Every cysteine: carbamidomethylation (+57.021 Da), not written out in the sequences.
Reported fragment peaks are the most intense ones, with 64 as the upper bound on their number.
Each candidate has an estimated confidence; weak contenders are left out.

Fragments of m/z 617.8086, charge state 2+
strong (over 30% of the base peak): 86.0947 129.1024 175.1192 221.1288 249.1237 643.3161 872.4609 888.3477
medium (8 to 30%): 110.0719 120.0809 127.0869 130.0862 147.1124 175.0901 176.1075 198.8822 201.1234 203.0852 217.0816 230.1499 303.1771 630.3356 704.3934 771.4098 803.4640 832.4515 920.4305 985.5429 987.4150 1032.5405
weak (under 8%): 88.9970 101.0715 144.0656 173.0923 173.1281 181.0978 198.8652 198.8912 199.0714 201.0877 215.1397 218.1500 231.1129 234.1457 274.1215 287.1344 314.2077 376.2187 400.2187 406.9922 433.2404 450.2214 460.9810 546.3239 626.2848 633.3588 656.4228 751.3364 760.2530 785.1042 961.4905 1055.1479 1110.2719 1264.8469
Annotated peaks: [(129.10, "y1-H2O"), (86.09, "imm. L/I"), (175.09, "a2"), (203.09, "b2"), (147.11, "y1"), (1032.54, "y10"), (832.45, "y8"), (130.09, "y1-NH3"), (633.36, "y6"), (961.49, "y9"), (274.12, "b3"), (433.24, "y4"), (546.32, "y5"), (101.07, "imm. Q")]
Top hit: AMAEAQSIATNK, 98%
Elemental formula: C50H87N15O19S; Calculated mass: 1233.6023 Da; Precursor mass error: +0.3 ppm; Share of listed intensity explained: 23%; Bonds covered: 7 of 11; Order not shown by the fragments: A1-M2, A5-Q6, A9-N11

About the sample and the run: Derived from Schistosoma mansoni. Conditions of this sample: material: esophageal fragment; time: adult, 45 days after mouse infection. The digest was prepared with trypsin.